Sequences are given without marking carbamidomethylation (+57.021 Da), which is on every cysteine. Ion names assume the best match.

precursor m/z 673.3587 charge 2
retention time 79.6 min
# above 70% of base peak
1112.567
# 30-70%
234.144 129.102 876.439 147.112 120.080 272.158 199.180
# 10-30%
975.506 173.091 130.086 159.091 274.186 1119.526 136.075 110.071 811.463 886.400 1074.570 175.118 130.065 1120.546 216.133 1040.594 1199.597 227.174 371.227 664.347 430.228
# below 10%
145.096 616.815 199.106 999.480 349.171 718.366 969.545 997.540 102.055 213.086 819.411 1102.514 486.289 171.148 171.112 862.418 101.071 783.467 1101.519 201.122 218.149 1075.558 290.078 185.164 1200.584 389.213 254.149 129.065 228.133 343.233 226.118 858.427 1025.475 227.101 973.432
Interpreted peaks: {"147.11": "y_1+ +K", "234.14": "y_2+ +S", "349.17": "y_3+ +D", "616.82": "y_10++", "227.17": "b_2+ +LL", "811.46": "b_7+", "997.54": "b_8+ +W", "1112.57": "b_9+ +D", "1199.60": "b_10+ +S", "129.10": "y_1-H2O+", "130.09": "y_1-NH3+", "216.13": "y_2-H2O+", "1101.52": "y_9-H2O+", "1102.51": "y_9-NH3+", "199.18": "a_2+", "783.47": "a_7+", "969.55": "a_8+", "664.35": "precursor-H2O++", "171.11": "internal LG", "102.06": "imm(E)", "159.09": "imm(W)"}
Best hit: LLGLREEWDSK (firm, 99%)
Chemical formula: C60H96N16O19; Precursor mass error: -0.7 ppm; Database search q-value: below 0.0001; Residues the ladder does not order: G3-E7

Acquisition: Organism: Mytilus edulis. The sample: material: digestive gland mitochondria; extract: phosphoprotein enrichment; treatment: normoxic control. Protease: trypsin. Note that the instrument was Q Exactive.